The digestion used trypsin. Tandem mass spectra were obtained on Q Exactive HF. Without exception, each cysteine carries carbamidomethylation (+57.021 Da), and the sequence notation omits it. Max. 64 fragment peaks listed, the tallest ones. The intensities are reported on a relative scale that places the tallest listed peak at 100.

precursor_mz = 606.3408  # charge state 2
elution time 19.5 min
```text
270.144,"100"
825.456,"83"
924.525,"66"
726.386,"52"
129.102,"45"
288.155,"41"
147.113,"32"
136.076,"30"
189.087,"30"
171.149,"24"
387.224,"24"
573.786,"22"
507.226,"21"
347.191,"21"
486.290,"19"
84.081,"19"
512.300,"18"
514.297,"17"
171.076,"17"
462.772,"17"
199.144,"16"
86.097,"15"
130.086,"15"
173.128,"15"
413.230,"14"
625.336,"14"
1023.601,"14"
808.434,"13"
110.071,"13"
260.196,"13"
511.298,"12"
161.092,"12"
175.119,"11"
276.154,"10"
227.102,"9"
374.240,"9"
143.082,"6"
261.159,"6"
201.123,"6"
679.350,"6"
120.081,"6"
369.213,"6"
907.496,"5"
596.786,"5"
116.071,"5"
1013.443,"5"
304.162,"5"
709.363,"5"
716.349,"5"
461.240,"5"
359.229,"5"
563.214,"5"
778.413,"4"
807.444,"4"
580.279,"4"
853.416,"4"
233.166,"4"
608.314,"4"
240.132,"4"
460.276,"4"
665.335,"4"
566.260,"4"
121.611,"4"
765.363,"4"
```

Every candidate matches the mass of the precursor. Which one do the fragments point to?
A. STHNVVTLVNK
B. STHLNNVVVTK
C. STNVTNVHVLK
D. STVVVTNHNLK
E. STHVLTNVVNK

Candidate D, STVVVTNHNLK.

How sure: firm
Fragment annotation: imm. K-NH3 (84.081); imm. L/I (86.097); imm. H (110.071); y1-H2O (129.102); y1-NH3 (130.086); y1 (147.113); a2 (161.092); b2-H2O (171.076); int VV-CO (171.149); int TV-CO (173.128); b2 (189.087); int VV (199.144); int TV (201.123); y2 (260.196); b3-H2O (270.144); b3 (288.155); a4 (359.229); b4-H2O (369.213); y3 (374.240); b4 (387.224); y7²⁺ (413.230); b5 (486.290); y4 (511.298); y9²⁺ (512.300); y5-NH3 (608.314); y5 (625.336); y6-NH3 (709.363); y6 (726.386); y7-H2O (807.444); y7-NH3 (808.434); y7 (825.456); y8-NH3 (907.496); y8 (924.525); y9 (1023.601)